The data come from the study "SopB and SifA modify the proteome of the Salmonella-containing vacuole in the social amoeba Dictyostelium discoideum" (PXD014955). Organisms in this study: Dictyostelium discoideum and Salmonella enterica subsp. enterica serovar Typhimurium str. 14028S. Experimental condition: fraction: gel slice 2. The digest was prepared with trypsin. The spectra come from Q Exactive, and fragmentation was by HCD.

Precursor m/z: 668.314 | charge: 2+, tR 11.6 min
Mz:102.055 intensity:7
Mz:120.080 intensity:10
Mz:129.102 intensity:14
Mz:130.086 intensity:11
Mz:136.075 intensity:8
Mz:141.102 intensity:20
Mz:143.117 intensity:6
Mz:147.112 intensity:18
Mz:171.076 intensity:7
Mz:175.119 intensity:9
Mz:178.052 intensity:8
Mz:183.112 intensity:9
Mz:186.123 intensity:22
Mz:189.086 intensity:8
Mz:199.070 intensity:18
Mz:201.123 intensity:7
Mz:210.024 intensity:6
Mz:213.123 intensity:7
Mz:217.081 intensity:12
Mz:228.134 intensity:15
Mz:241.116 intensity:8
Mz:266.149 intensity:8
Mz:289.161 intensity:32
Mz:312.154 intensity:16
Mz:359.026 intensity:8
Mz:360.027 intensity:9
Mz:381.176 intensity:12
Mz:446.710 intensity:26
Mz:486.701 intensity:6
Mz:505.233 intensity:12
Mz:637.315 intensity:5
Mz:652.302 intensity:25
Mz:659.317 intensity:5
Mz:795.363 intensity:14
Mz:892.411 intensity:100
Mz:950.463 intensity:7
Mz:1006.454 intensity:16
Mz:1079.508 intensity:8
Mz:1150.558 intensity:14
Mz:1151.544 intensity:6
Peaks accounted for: 175.119 is y1; 289.161 is y2; 505.233 is y4; 652.302 is y5; 795.363 is y6; 892.411 is y7; 446.710 is y7++; 1006.454 is y8; 217.081 is b2; 199.070 is b2-H2O; 312.154 is b3-H2O; 102.055 is a1; 189.086 is a2; 183.112 is int(SL-H2O); 201.123 is int(SL); 213.123 is int(PE(+14.02)-CO); 228.134 is int(LN); 241.116 is int(PE(+14.02)); 120.080 is imm. F
Sequences that fit:
1. ESLNPE(+14.02)FTDNR | probable
Formula: C56H86N16O22
Theoretical neutral mass: 1334.6103 Da
Explained intensity: 63%
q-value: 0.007
Organism: Dictyostelium discoideum
Order taken from the database: E1-S2, T8-D9